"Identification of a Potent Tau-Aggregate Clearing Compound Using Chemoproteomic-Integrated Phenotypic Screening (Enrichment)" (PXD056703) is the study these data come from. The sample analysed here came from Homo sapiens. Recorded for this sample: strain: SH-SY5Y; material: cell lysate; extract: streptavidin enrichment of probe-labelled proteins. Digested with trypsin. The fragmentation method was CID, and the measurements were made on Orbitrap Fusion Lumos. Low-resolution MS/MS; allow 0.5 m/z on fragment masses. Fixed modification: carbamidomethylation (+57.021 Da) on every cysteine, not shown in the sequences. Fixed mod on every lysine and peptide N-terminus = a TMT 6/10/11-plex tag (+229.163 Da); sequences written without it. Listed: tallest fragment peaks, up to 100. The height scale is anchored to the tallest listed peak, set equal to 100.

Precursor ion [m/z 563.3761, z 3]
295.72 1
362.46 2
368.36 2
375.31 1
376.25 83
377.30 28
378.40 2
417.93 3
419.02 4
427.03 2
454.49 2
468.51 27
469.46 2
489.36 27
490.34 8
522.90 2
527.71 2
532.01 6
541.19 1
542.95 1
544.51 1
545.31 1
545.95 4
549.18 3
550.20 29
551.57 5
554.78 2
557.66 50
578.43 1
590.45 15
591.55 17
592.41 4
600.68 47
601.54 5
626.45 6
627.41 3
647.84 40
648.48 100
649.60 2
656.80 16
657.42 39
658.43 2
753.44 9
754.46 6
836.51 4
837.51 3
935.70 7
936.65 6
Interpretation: ALLVPLVYTIK
Estimated probability: 99%
Also possible: -
Mods: only the fixed ones
Molecular formula: C77[13C]8H144N14[15N]2O18
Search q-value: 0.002
Taxon: Homo sapiens
Precursor neutral mass: 1687.106 Da
Specificity: one end was not made by the enzyme
Annotation:
ion	m/z
y1	376.25
prec-H2O^3	557.66
b9^2	600.68
b10-H2O^2	647.84
b10^2	657.42
b8^2	550.20
y1 M+1	377.30
b7^2	468.51
y2	489.36
b9-H2O^2	591.55
y3	590.45
y4	753.44
y2 M+1	490.34
b7	935.70
b4	626.45
y7^2	532.01
b6^2	419.02
b6	836.51
b4 M+1	627.41
y7-H2O^2	522.90
b5^2	362.46